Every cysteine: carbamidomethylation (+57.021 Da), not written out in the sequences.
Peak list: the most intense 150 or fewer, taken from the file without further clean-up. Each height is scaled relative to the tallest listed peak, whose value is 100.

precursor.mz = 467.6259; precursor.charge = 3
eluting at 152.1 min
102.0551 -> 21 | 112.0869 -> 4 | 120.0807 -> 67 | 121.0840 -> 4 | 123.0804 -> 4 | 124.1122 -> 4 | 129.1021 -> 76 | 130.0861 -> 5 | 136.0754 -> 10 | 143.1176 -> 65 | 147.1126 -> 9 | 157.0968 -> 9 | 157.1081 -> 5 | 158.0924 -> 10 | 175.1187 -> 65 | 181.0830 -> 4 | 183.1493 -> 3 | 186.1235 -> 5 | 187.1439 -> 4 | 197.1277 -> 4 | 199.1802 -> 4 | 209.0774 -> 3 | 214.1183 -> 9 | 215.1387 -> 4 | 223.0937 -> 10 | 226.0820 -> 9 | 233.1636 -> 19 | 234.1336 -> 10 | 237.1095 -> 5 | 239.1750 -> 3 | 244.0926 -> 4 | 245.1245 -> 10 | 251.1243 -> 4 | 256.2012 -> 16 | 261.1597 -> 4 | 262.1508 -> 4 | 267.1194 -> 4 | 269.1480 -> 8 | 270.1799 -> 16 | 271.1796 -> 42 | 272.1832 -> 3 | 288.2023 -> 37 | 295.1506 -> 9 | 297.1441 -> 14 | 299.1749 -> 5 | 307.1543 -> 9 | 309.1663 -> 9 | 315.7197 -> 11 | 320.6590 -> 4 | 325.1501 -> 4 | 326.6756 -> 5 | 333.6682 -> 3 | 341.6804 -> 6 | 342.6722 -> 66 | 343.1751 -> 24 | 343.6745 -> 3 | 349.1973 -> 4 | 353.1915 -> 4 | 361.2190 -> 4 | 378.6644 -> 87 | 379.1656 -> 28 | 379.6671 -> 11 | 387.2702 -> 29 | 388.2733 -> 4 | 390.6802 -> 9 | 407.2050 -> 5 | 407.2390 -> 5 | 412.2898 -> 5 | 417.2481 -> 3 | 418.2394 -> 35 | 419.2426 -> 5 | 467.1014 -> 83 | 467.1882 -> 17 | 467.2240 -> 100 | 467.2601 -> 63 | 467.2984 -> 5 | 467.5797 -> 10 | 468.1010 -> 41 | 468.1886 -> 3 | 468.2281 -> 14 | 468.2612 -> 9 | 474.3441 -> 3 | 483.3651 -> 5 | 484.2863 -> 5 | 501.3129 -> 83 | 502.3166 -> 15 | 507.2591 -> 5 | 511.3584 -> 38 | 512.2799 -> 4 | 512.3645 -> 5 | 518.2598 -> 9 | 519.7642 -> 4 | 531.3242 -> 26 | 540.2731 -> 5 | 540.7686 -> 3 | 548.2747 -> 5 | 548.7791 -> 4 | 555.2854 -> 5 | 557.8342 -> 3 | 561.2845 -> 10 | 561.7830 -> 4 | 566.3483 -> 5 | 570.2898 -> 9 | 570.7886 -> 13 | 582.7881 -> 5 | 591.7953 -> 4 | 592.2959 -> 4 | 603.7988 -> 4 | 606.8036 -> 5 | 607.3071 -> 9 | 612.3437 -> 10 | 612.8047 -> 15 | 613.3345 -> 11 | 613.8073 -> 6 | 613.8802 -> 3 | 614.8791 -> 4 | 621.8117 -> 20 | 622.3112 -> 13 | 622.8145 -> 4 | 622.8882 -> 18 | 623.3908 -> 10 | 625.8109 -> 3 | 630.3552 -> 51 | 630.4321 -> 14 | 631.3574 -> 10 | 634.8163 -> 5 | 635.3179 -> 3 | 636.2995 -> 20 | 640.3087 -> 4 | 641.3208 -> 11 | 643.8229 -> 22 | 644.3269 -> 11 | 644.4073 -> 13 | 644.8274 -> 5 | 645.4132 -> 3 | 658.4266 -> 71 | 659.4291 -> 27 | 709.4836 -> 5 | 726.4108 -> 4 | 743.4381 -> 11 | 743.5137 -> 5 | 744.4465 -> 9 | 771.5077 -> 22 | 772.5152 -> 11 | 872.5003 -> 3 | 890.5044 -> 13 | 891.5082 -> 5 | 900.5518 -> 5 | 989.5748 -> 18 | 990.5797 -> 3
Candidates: {"GVLKIFLENVIR": "99%"}
Mods: none | Molecular formula: C66H113N17O16 | Theoretical neutral mass: 1399.8551 Da | Precursor error: +0.5 ppm | Bonds covered: 9 of 11
Peak labels: [(501.3129, "y4"), (129.1021, "a2"), (658.4266, "b6"), (120.0807, "imm(F)"), (175.1187, "y1"), (630.3552, "y5"), (511.3584, "b5"), (288.2023, "y2"), (387.2702, "y3"), (659.4291, "b6 13C"), (771.5077, "b7"), (102.0551, "imm(E)"), (233.1636, "internal IF-CO"), (622.8882, "y10++"), (270.1799, "b3"), (502.3166, "y4 13C"), (630.4321, "a6"), (890.5044, "y7"), (772.5152, "b7 13C"), (613.3345, "y5-NH3"), (743.4381, "y6"), (623.3908, "y10++ 13C"), (612.3437, "y5-H2O"), (158.0924, "y1-NH3"), (631.3574, "y5 13C"), (744.4465, "y6 13C"), (157.0968, "b2"), (226.0820, "internal EN-H2O"), (214.1183, "internal NV"), (484.2863, "y4-NH3"), (483.3651, "a5"), (512.3645, "b5 13C"), (900.5518, "b8"), (186.1235, "internal NV-CO"), (566.3483, "y9++"), (891.5082, "y7 13C"), (157.1081, "y1-H2O"), (743.5137, "a7"), (388.2733, "y3 13C"), (121.0840, "imm(F) 13C"), (112.0869, "imm(R-NH3)"), (261.1597, "internal IF"), (726.4108, "y6-NH3"), (244.0926, "internal EN"), (613.8802, "b11++"), (872.5003, "y7-H2O"), (557.8342, "y9-NH3++")]

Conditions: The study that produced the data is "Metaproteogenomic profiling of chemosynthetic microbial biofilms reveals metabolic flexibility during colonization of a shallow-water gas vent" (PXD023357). Recorded for this sample: organism: microbial mat metagenome (Epsilon- and Gammaproteobacteria); material: filamentous microbial biofilm; setting: shallow-water marine gas vent, about 3 m depth; extract: total protein, Laemmli buffer and urea, in-gel trypsin digest; method: label-free nanoLC-MS/MS, C18, Q Exactive HF, data-dependent acquisition. Proteins were cut into peptides with trypsin.